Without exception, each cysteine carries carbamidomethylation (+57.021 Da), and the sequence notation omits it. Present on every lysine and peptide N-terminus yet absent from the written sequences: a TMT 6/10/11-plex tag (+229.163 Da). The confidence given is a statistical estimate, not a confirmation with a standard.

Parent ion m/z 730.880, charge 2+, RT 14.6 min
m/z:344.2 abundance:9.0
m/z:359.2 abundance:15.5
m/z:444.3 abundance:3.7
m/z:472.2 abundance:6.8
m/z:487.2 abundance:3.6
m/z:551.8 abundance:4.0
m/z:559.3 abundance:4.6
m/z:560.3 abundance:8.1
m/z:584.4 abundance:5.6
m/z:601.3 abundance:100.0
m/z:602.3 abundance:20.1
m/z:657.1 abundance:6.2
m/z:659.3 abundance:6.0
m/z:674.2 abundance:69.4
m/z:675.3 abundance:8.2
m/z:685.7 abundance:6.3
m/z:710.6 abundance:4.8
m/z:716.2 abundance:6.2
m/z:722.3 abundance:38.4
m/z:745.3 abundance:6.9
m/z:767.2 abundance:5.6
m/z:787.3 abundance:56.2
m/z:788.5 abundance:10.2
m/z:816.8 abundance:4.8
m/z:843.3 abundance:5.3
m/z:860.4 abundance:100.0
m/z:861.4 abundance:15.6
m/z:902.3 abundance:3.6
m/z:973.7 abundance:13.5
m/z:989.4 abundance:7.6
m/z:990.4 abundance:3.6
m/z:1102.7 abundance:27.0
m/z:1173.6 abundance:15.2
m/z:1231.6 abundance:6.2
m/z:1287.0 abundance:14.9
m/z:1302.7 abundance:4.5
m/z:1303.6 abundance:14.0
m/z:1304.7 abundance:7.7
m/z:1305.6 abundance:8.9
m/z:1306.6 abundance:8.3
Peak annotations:
m/z 359.2: y3
m/z 601.3: y5
m/z 716.2: y6
m/z 787.3: y7
m/z 902.3: y8
m/z 989.4: y9
m/z 344.2: b1
m/z 472.2: b2
m/z 559.3: b3
m/z 674.2: b4
m/z 745.3: b5
m/z 860.4: b6
m/z 973.7: b7
m/z 1102.7: b8
m/z 1173.6: b9
m/z 584.4: y5-NH3
m/z 843.3: b6-NH3
m/z 444.3: a2
m/z 722.3: precursor-H2O²⁺
m/z 602.3: y5 13C
m/z 675.3: b4 13C
m/z 788.5: y7 13C
m/z 861.4: b6 13C
m/z 990.4: y9 13C
Best candidate: NQSDADLEALR
Confidence: 99%
Molecular formula: C57[13C]4H102N17[15N]O23
Matched intensity: 83%
Bond coverage: 9 of 10
Source protein: Apoptosis-stimulating of p53 protein 2 (TP53BP2, Q13625)
Position in protein: 712-722
Organism: Homo sapiens
Measured neutral mass: 1459.745 Da
Order not fixed by the main ion series: L10-R11

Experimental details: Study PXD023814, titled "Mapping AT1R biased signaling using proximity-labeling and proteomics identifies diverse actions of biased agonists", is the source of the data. Organism(s): Homo sapiens. Sample conditions: material: cells (streptavidin-enriched proximity-labeled proteins); genotype: doxycycline-inducible AT1R-APEX overexpression; extract: biotin-streptavidin enrichment; method: TMT multiplexed labeling, Orbitrap. The protease used was trypsin. Spectra were acquired by CID fragmentation. Fragment tolerance: 0.5 m/z.